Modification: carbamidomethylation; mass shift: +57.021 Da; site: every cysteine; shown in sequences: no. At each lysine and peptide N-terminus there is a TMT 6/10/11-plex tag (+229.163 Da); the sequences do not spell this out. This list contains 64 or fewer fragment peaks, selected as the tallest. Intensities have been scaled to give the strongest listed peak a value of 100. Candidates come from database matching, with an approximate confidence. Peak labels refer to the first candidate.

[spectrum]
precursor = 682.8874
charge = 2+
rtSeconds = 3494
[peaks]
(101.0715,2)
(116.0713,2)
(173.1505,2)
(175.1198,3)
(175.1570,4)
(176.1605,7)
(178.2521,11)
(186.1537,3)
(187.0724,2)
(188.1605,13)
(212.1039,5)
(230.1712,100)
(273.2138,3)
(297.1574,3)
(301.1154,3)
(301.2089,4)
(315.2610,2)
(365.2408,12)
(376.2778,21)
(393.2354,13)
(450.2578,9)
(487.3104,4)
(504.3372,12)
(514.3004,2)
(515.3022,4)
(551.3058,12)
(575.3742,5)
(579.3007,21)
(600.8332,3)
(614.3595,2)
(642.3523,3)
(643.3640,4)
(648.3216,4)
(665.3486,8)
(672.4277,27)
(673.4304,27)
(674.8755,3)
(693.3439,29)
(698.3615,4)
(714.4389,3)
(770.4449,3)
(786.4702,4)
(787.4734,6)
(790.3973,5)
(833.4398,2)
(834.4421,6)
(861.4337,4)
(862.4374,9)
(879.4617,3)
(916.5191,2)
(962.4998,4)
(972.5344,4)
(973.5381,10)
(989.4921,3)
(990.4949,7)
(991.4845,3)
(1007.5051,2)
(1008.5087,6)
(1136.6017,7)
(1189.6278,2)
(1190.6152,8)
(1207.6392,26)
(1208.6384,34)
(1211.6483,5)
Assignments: 376.2778 -> y(1); 504.3372 -> y(2); 575.3742 -> y(3); 672.4277 -> y(4); 786.4702 -> y(5); 972.5344 -> y(7); 393.2354 -> b(1); 450.2578 -> b(2); 579.3007 -> b(3); 693.3439 -> b(4); 790.3973 -> b(5); 861.4337 -> b(6); 989.4921 -> b(7); 487.3104 -> y(2)-17; 365.2408 -> a(1); 551.3058 -> a(3); 665.3486 -> a(4); 833.4398 -> a(6); 297.1574 -> internal PAQ; 301.1154 -> internal GEN; 101.0715 -> Q immonium; 230.1712 -> cleaved tag
Rank 1: YGENPAQK - confident
Modified residues: only the fixed ones
Calculated monoisotopic mass: 1363.7502 Da
Precursor mass error: +7.4 ppm
Intensity explained: 53%
Bonds covered: 7 of 7
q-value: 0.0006
Taxon: Desulfitobacterium hafniense

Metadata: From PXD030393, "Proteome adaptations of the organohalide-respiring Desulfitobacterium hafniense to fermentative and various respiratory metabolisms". The sample was prepared from Desulfitobacterium hafniense DCB-2. Sample details: strain: DCB-2; material: cells; extract: OFF-Gel peptide fraction; fraction: 06. enzyme=trypsin. Data were collected with HCD fragmentation on Orbitrap Fusion Lumos.